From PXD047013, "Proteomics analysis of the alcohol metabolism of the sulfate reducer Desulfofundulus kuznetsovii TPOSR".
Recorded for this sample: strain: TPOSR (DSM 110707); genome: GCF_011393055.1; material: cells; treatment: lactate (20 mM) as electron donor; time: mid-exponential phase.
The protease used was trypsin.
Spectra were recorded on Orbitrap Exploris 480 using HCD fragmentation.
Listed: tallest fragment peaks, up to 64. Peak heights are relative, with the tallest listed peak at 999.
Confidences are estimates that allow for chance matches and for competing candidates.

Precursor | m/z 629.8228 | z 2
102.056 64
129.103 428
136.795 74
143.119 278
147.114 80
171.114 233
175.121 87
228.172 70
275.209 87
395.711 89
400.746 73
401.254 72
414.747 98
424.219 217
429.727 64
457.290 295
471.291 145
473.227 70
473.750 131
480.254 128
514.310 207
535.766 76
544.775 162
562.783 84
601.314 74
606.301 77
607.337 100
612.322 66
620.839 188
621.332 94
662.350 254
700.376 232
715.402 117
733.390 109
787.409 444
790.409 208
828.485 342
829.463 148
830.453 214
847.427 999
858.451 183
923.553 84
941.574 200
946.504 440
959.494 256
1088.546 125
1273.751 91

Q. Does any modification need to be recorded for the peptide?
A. The answer is no.

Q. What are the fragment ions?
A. 147.114 (y1 +K), 514.310 (y4 +PNR), 700.376 (y6 +GE), 787.409 (y7 +S), 858.451 (y8 +A), 429.727 (y8^2+), 959.494 (y9 +T), 480.254 (y9^2+), 1088.546 (y10 +E), 544.775 (y10^2+), 601.314 (y11^2+ +I), 171.114 (b2 +GI), 129.103 (y1-18), 535.766 (y10-18^2+), 143.119 (a2), 102.056 (Imm-E)

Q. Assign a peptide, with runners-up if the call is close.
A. GIETASGEPNRK (confident)

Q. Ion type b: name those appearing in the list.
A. b2.